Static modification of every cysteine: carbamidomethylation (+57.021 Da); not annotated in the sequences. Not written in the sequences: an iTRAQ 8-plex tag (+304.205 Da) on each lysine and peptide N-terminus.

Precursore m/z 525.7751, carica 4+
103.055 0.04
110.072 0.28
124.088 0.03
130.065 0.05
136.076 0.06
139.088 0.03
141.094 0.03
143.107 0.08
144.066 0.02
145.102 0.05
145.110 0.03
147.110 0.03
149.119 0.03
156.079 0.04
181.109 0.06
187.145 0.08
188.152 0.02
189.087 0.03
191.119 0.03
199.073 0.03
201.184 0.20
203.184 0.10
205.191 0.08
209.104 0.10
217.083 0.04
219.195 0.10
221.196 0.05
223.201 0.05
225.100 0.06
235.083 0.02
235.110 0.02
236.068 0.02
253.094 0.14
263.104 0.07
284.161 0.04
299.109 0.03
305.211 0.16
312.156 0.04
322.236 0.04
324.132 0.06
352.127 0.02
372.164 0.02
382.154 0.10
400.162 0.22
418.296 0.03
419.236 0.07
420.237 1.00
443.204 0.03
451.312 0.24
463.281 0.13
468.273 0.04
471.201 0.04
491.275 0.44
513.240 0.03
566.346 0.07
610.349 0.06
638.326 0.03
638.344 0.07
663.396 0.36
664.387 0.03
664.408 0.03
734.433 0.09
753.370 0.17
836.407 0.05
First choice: DAFDTLFDHAPDK
Certainty: almost certain, 99%
Elemental formula: C81[13C]14H142N22[15N]2O29 | Calculated monoisotopic mass: 2099.0785 Da | Intensity explained: 68% | Backbone bonds with an ion: 8 of 12 | Neutral mass: 2099.071 Da
Assigned peaks:
y1 451.312
y2 566.346
y3 663.396
y4 734.433
b1 420.237
b2 491.275
b3 638.344
b4 753.370
b5-H2O 836.407
a2 463.281
a3 610.349
HA-CO internal 181.109
DT-CO internal 189.087
DT-H2O internal 199.073
HA internal 209.104
DT internal 217.083
DH-CO internal 225.100
DH internal 253.094
FD internal 263.104
DHA internal 324.132
FDH internal 400.162
FDHA internal 471.201
LFDH internal 513.240
imm(H) 110.072
tag ion 305.211

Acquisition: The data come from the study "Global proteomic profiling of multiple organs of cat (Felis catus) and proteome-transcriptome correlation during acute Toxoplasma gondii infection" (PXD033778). Taxonomy: Felis catus. Experimental condition: time: 7 days post-infection. The sample was digested using trypsin. These spectra were measured on TripleTOF 5600.